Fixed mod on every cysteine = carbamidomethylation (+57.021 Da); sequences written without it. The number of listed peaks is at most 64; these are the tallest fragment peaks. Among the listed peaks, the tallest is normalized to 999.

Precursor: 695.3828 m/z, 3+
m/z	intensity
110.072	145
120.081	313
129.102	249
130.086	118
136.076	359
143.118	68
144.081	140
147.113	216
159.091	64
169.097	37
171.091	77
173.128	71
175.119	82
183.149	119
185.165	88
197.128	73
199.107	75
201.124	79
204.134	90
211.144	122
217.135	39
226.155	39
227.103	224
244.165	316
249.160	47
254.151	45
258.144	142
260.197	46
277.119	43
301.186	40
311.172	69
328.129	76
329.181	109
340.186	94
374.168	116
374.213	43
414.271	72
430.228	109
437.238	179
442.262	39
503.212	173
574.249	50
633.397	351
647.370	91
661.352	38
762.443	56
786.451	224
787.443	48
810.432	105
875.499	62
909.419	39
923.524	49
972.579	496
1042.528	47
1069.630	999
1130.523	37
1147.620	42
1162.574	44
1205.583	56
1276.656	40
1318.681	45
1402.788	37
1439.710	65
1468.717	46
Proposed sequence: LSAGIPEFEAPPIEPLYLK
Assignment confidence: 99%
Modifications: none
Precursor mass error: +1.2 ppm
Share of listed intensity explained: 68%
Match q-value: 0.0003
Neutral mass: 2083.127 Da
Identified fragments: y(9) at 1069.630 | y(8) at 972.579 | imm Y at 136.076 | y(5) at 633.397 | a(3) at 244.165 | imm F at 120.081 | y(1)-H2O at 129.102 | internal PE at 227.103 | y(1) at 147.113 | internal PPIE at 437.238 | internal PEFE at 503.212 | internal IP at 211.144 | internal IP-CO at 183.149 | y(1)-NH3 at 130.086 | internal PEF at 374.168 | b(4) at 329.181 | internal IPE at 340.186 | b(2) at 201.124 | internal PE-CO at 199.107 | a(5) at 414.271 | a(2) at 173.128 | b(4)-H2O at 311.172 | y(6) at 762.443 | internal PEFEA at 574.249 | y(2) at 260.197 | b(3)-H2O at 254.151 | internal EF at 277.119 | a(4) at 301.186 | b(5) at 442.262 | internal AP at 169.097

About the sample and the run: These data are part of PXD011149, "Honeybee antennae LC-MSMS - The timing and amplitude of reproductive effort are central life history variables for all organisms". Source species: Apis mellifera. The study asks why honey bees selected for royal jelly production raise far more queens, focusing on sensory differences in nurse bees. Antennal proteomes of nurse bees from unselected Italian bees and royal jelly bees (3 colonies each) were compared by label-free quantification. Peptides were produced with trypsin as the protease. MS instrument: Q Exactive.